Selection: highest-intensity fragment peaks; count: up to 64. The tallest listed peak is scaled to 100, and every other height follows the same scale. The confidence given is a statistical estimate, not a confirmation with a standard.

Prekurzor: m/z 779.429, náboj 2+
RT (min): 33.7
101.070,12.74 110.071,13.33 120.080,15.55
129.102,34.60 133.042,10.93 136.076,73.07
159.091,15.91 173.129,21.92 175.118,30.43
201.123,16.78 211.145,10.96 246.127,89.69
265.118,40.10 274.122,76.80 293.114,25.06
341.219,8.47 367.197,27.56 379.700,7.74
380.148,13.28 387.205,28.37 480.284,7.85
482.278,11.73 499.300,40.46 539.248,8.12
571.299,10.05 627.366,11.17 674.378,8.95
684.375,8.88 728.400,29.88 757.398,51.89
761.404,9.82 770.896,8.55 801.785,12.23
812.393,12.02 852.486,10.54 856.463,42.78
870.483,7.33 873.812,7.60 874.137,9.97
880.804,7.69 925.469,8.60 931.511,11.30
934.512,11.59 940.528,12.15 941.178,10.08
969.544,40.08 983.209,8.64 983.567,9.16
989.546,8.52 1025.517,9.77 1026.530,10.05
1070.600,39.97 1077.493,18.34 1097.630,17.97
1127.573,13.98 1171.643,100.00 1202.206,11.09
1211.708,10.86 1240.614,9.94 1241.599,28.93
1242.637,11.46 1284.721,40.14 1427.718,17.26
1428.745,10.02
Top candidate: C(cam)LITTLQTQPGAVR
How sure: 0.99
Calculated mass: 1556.8345 Da
Share of listed intensity explained: 46%
Protein's organism: Homo sapiens
Residues whose order the peaks leave open: C1-L2, P10-V13
Fragment annotation: 1171.643 [y11] | 246.127 [a2] | 274.122 [b2] | 856.463 [y8] | 499.300 [y5] | 1284.721 [y12] | 969.544 [y9] | 1070.600 [y10] | 175.118 [y1] | 728.400 [y7] | 387.205 [b3] | 101.070 [immonium Q] | 482.278 [y5-NH3] | 627.366 [y6] | 133.042 [a1] | 571.299 [b5-H2O] | 684.375 [b6-H2O] | 770.896 [parent-NH3 2+]

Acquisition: Sample origin: Homo sapiens. Fragmentation method: HCD.